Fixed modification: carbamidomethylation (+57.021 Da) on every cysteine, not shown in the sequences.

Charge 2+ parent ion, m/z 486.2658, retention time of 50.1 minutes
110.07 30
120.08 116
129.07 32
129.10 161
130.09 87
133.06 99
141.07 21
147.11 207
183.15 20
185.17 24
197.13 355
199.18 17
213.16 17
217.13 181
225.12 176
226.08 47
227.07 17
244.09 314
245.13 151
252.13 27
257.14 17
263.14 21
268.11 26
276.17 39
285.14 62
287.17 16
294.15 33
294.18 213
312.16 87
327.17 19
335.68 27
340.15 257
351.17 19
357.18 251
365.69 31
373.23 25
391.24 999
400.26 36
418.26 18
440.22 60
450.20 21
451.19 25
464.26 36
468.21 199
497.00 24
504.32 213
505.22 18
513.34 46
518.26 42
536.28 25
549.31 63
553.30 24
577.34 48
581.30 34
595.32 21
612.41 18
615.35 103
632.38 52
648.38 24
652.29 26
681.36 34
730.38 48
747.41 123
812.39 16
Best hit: (-17.03)-QLDQIPFK (confidence 0.99)
PTMs: cyclisation to pyroglutamate on the N-terminus
Formula: C46H70N10O13
Mass error: +4.8 ppm
Explained intensity: 81%
Bonds covered: 6 of 7
Protein match: Oxidized purine nucleoside triphosphate hydrolase (NUDT1, P36639)
Taxon: Homo sapiens
Neutral mass: 970.517 Da
Residues the ladder does not order: Q1-L2
Fragment assignments:
110.07 30 ?
120.08 116 immonium F
129.07 32 ?
129.10 161 y1-H2O
130.09 87 y1-NH3
133.06 99 ?
141.07 21 ?
147.11 207 y1
183.15 20 ?
185.17 24 ?
197.13 355 a2
199.18 17 ?
213.16 17 ?
217.13 181 internal PF-CO
225.12 176 b2
226.08 47 ?
227.07 17 ?
244.09 314 internal DQ
245.13 151 internal PF
252.13 27 ?
257.14 17 ?
263.14 21 ?
268.11 26 ?
276.17 39 y2-H2O
285.14 62 ?
287.17 16 ?
294.15 33 ?
294.18 213 y2
312.16 87 a3
327.17 19 ?
335.68 27 ?
340.15 257 b3
351.17 19 ?
357.18 251 internal LDQ
365.69 31 y6-NH3(2+)
373.23 25 y3-H2O
391.24 999 y3
400.26 36 ?
418.26 18 ?
440.22 60 a4
450.20 21 b4-H2O
451.19 25 b4-NH3
464.26 36 ?
468.21 199 b4
497.00 24 ?
504.32 213 y4
505.22 18 ?
513.34 46 ?
518.26 42 ?
536.28 25 ?
549.31 63 ?
553.30 24 a5
577.34 48 ?
581.30 34 b5
595.32 21 ?
612.41 18 ?
615.35 103 y5-NH3
632.38 52 y5
648.38 24 ?
652.29 26 ?
681.36 34 ?
730.38 48 y6-NH3
747.41 123 y6
812.39 16 ?

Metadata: The sample was sourced from Homo sapiens. Dissociation method: HCD.